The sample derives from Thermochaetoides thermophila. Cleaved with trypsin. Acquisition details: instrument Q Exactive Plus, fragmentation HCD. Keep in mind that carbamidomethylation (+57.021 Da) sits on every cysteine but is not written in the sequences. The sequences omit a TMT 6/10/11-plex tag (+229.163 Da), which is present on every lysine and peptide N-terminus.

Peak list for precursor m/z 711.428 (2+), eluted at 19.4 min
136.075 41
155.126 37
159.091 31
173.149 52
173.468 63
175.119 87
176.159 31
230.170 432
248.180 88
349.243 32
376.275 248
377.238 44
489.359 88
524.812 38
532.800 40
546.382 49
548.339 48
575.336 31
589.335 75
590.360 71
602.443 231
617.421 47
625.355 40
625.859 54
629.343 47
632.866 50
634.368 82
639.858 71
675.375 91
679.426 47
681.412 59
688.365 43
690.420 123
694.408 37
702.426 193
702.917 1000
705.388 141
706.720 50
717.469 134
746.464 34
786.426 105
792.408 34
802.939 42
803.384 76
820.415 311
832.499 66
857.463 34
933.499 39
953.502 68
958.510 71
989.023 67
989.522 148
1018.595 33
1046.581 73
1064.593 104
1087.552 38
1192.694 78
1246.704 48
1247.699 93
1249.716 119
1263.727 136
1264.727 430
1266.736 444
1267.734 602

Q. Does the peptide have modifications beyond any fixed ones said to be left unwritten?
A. No modifications to list.

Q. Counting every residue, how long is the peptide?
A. Peptide length = 8 residues.

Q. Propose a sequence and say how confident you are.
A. FGRDDILK (confidence 99%)

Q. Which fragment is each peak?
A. {"230.170": "intact tag", "349.243": "a1+", "376.275": "y1+", "377.238": "b1+", "489.359": "y2+", "590.360": "b3+", "602.443": "y3+", "688.365": "b4-NH3+", "702.426": "prec-H2O++", "702.917": "prec-NH3++", "705.388": "b4+", "717.469": "y4+", "803.384": "b5-NH3+", "820.415": "b5+", "832.499": "y5+", "933.499": "b6+", "1046.581": "b7+"}

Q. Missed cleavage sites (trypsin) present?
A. The sequence shows 1: after R3.

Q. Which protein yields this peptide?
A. Pre-mRNA splicing factor (Srp1)-like protein (CTHT_0045250, G0S9B7, Chaetomium thermophilum), residues 71 to 78.